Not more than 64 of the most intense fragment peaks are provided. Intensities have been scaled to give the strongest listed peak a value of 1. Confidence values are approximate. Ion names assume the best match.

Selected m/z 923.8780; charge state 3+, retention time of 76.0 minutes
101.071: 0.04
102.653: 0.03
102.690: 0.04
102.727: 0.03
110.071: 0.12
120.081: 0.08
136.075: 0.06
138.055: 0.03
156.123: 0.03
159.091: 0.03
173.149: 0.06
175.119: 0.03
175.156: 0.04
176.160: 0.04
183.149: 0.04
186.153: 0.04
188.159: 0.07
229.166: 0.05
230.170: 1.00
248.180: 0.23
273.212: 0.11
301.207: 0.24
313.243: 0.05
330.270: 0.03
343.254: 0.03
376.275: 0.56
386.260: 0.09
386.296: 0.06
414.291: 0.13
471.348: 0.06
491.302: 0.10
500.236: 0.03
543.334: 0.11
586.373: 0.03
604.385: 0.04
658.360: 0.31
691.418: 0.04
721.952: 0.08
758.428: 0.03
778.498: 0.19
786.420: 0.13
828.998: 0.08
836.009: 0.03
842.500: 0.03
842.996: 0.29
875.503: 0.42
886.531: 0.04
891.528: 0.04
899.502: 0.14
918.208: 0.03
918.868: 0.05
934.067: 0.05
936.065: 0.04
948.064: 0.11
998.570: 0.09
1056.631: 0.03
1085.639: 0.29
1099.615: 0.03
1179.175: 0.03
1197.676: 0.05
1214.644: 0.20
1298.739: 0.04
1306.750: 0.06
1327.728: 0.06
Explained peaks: [(376.275, "y1"), (491.302, "y2"), (604.385, "y3"), (691.418, "y4"), (875.503, "y6"), (1085.639, "y8"), (721.952, "y9 2+"), (778.498, "y10 2+"), (836.009, "y11 2+"), (886.531, "y12 2+"), (936.065, "y13 2+"), (1056.631, "y15 2+"), (301.207, "b1"), (414.291, "b2"), (543.334, "b3"), (658.360, "b4"), (786.420, "b5"), (899.502, "b6"), (998.570, "b7"), (1099.615, "b8"), (1214.644, "b9"), (1327.728, "b10"), (842.996, "b11 2+"), (891.528, "b12 2+"), (948.064, "b13 2+"), (1197.676, "b18 2+"), (586.373, "y3-H2O"), (273.212, "a1"), (386.296, "a2"), (758.428, "a5"), (918.208, "precursor-NH3 3+"), (471.348, "internal IK(tmt)"), (500.236, "internal PSSID"), (101.071, "immonium Q"), (230.170, "whole tag")]
Sequence: (tmt)-AIEDQLVTDIK(tmt)PIPSSIDK(tmt) (0.99)
Modifications: a TMT 6/10/11-plex tag on the N-terminus, a TMT 6/10/11-plex tag on K11 and a TMT 6/10/11-plex tag on K19; Share of listed intensity explained: 77%; Bond coverage: 17 of 18; Order not shown by the fragments: P14-S15

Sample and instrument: The origin of the sample is Oreochromis niloticus niloticus. Conditions of this sample: fraction: 10. Digestion enzyme: trypsin. How were the spectra acquired? On Q Exactive, using HCD.